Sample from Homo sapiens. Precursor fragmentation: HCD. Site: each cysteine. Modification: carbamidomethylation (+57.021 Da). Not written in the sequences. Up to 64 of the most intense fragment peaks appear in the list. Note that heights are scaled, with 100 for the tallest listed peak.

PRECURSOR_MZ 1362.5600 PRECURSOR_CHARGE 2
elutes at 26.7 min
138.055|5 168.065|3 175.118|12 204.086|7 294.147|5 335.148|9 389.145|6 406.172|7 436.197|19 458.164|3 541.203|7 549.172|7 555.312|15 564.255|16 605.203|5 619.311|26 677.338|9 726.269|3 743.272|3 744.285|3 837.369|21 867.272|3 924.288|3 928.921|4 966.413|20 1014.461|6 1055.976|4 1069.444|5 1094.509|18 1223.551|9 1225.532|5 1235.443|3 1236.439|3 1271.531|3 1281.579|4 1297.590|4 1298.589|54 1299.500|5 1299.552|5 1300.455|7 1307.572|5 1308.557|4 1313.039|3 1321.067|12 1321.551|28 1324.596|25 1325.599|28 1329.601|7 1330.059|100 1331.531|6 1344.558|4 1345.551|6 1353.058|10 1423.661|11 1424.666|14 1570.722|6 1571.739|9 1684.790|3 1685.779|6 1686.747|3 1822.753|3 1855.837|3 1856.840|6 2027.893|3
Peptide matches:
- QYGGCMGN[Deamidated]GNNFVTEKECLQTCR - less likely, 35%
- QYGGCMGNGNN[Deamidated]FVTEKECLQTCR - less likely, 30%
- QYGGCMGNGN[Deamidated]NFVTEKECLQTCR - less likely, 25%
Too few site-determining ions to place the modification firmly.
Protein: Protein AMBP (AMBP, P02760)
Location: 260-282
Protein's organism: Homo sapiens
Observed mass: 2723.105 Da
What each peak is for the first candidate: 1325.599 y10 iso1 | 1324.596 y10 | 837.369 y6 | 966.413 y7 | 436.197 y3 | 1094.509 y8 | 564.255 y4 | 1424.666 y11 iso1 | 175.118 y1 | 1423.661 y11 | 1223.551 y9 | 335.148 y2 | 677.338 y5 | 406.172 b4 | 549.172 b5-NH3 | 389.145 b4-NH3 | 1856.840 y15 iso1 | 1685.779 y13 iso1 | 1570.722 y12 | 1307.572 y10-NH3 | 1684.790 y13 | 1855.837 y15 | 2027.893 y17